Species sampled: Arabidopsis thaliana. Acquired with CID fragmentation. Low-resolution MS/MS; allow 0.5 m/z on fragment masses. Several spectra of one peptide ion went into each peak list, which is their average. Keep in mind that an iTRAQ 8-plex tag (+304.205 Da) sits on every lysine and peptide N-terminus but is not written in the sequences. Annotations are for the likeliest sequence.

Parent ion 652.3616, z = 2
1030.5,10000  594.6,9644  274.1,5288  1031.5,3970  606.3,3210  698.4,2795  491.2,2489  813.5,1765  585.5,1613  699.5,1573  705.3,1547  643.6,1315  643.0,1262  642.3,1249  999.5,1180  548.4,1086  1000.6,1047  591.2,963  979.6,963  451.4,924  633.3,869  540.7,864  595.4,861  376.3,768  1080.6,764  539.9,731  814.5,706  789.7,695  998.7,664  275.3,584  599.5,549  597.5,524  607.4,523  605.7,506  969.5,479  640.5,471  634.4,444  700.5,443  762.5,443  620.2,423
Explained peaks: 274.1: y2; 376.3: b1; 491.2: b2; 599.5: y5; 606.3: b3; 607.4: b3 13C; 643.6: precursor-H2O++; 698.4: y6; 699.5: y6 13C; 705.3: b4; 813.5: y7; 814.5: y7 13C; 1030.5: b7; 1031.5: b7 13C
Putative peptide: ADDVPLDVR, 0.99
Modified residues: only the fixed ones
Chemical formula: C49[13C]7H94N15[15N]O19
Share of listed intensity explained: 55%
From protein: ATP sulfurylase 2 (APS2, Q43870)
Position in protein: 302-310
Organism: Arabidopsis thaliana
Residues whose order the peaks leave open: P5-D7, V8-R9